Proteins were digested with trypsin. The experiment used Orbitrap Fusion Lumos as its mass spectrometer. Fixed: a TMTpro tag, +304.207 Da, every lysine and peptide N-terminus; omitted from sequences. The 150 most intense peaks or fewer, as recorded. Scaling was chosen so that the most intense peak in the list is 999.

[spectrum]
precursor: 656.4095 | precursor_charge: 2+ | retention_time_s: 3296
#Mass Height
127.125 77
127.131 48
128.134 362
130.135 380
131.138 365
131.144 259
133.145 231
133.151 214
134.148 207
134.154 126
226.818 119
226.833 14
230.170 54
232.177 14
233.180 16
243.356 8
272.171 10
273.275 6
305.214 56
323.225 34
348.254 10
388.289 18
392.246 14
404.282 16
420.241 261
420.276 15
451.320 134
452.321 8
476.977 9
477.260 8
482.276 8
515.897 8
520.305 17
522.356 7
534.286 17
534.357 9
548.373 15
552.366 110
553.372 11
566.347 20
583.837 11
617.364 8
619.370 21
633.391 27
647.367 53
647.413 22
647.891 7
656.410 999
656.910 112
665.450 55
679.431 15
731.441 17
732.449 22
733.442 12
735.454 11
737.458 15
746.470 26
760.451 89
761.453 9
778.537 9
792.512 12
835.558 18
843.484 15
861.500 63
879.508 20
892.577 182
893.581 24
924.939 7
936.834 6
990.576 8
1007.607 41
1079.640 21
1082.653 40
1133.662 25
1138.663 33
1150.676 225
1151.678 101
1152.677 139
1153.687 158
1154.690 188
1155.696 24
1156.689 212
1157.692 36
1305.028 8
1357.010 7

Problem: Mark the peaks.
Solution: y1 +K at 451.32; y2 +T at 552.37; y3 +I at 665.45; y4 +L at 778.54; y5 +G at 835.56; y6 +G at 892.58; b1 +N[Deamidated] at 420.24; b2 +G at 477.26; b3 +G at 534.29; b4 +L at 647.37; b5 +I at 760.45; b6 +T at 861.50; y2-H2O at 534.36; b6-H2O at 843.48; a1 at 392.25; a4 at 619.37; prec-NH3²⁺ at 647.89; prec²⁺ at 656.41; whole tag at 305.21; tag reporter at 127.13; tag reporter at 127.13; tag reporter at 128.13; tag reporter at 130.14; tag reporter at 131.14; tag reporter at 131.14; tag reporter at 133.15; tag reporter at 133.15; tag reporter at 134.15; tag reporter at 134.15; y1 M+1 at 452.32; y2 M+1 at 553.37; prec²⁺ M+1 at 656.91; b5 M+1 at 761.45; y6 M+1 at 893.58

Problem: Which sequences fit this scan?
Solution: N[Deamidated]GGLITK - 99%

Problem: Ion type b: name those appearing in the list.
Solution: b1, b2, b3, b4, b5 and b6.